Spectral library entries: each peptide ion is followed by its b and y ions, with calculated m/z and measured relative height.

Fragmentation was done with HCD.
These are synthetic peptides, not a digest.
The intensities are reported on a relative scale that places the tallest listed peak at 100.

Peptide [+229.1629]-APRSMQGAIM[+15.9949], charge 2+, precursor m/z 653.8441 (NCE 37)
<pre>
- 166.0532 54 <y1>
- 279.1373 14 <y2>
- 301.2073 27 <b1>
- 386.7205 9 <b5^2>
- 450.7498 13 <b6^2>
- 479.2605 30 <b7^2>
- 514.7791 100 <b8^2>
- 571.3211 67 <b9^2>
- 772.4337 5 <b5>
- 900.4923 7 <b6>
- 957.5137 29 <b7>
- 1006.4808 8 <y9>
- 1028.5509 60 <b8>
- 1141.6349 8 <b9>
</pre>

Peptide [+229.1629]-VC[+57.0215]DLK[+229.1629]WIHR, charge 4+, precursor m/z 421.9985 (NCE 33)
<pre>
- 156.5926 3 <y2^2>
- 175.1190 27 <y1>
- 213.1346 2 <y3^2>
- 306.1743 4 <y4^2>
- 312.1779 43 <y2>
- 323.5379 1 <y5^3>
- 329.2386 20 <b1>
- 425.2619 37 <y3>
- 484.8032 62 <y5^2>
- 489.2693 14 <b2>
- 537.8228 100 <b5^2>
- 541.3452 9 <y6^2>
- 598.8587 5 <y7^2>
- 604.2962 93 <b3>
- 611.3412 41 <y4>
- 630.8624 12 <b6^2>
- 678.8740 1 <y8^2>
- 687.4044 1 <b7^2>
- 717.3802 2 <b4>
</pre>

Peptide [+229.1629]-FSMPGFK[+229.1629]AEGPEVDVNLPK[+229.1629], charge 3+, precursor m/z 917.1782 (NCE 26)
<pre>
- 376.2757 8 <y1>
- 377.2386 14 <b1>
- 464.2707 19 <b2>
- 473.3285 100 <y2>
- 586.4125 12 <y3>
- 595.3112 26 <b3>
- 627.3595 13 <b7^2>
- 648.8717 4 <y10^2>
- 662.8781 11 <b8^2>
- 700.4555 17 <y4>
- 713.3930 7 <y11^2>
- 727.3994 34 <b9^2>
- 749.3854 3 <b5>
- 755.9100 15 <b10^2>
- 799.5239 22 <y5>
- 804.4365 1 <b11^2>
- 868.9578 20 <b12^2>
- 896.4538 4 <b6>
- 914.5508 11 <y6>
- 918.4919 9 <b13^2>
- 927.5405 3 <y13^2>
- 976.0054 42 <b14^2>
- 1001.0747 2 <y14^2>
- 1013.6193 6 <y7>
- 1025.5397 10 <b15^2>
- 1029.5854 1 <y15^2>
- 1078.1118 21 <y16^2>
- 1082.5610 25 <b16^2>
- 1139.1031 14 <b17^2>
- 1143.6321 4 <y17^2>
- 1187.1481 7 <y18^2>
- 1239.7146 5 <y9>
- 1253.7117 2 <b7>
- 1296.7361 30 <y10>
- 1324.7488 2 <b8>
- 1425.7787 3 <y11>
- 1453.7914 3 <b9>
- 1496.8158 3 <y12>
- 1510.8129 1 <b10>
</pre>